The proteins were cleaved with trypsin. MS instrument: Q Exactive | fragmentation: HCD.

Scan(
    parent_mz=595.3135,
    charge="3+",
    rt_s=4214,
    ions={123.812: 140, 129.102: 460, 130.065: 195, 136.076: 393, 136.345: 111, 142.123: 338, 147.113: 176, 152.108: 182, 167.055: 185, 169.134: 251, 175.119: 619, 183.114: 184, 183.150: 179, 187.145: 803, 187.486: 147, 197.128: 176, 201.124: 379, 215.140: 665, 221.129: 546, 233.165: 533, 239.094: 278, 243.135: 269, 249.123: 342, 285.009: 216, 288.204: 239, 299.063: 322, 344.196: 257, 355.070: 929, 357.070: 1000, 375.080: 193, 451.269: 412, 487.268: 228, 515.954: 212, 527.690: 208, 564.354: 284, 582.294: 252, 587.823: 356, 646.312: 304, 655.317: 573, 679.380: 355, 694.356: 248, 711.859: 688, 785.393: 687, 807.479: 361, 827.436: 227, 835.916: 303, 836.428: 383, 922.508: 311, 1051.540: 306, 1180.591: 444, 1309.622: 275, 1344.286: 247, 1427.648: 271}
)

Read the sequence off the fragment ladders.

The precursor at m/z 595.3135, charge 3+, has a neutral mass of 1782.919 Da.

The y series goes from the C-terminus, and its starting value is water plus a proton (19.018):
y1 175.119: +156.101 = R
y2 288.204: +113.085 = L/I
y3 451.269: +163.065 = Y
y4 564.354: +113.085 = L/I
y5 679.380: +115.026 = D
y6 807.479: +128.099 = K
y7 922.508: +115.029 = D
y8 1051.540: +129.032 = E
y9 1180.591: +129.051 = E
y10 1309.622: +129.031 = E
MH+ - last y ion: 474.30 = an open gap

Reading, N- to C-terminus: <474.30>EEEDKDLYLR (unresolved stretches are given as masses). Any L could be I.

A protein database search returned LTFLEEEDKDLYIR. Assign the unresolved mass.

- LTFL: calculated 474.284, observed 474.30
Total: 1782.904 Da calculated, 1782.919 Da from the precursor.

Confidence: 0.99
Labelled peaks: 175.119 y(1) +R; 288.204 y(2) +I; 451.269 y(3) +Y; 564.354 y(4) +L; 679.380 y(5) +D; 807.479 y(6) +K; 922.508 y(7) +D; 1051.540 y(8) +E; 1180.591 y(9) +E; 1309.622 y(10) +E; 655.317 y(10)^2+; 711.859 y(11)^2+ +L; 785.393 y(12)^2+ +F; 835.916 y(13)^2+ +T; 215.140 b(2) +LT; 646.312 y(10)-H2O^2+; 197.128 b(2)-H2O; 344.196 b(3)-H2O; 187.145 a(2); 221.129 int. TF-CO; 243.135 int. LE; 249.123 int. TF; 136.076 immonium Y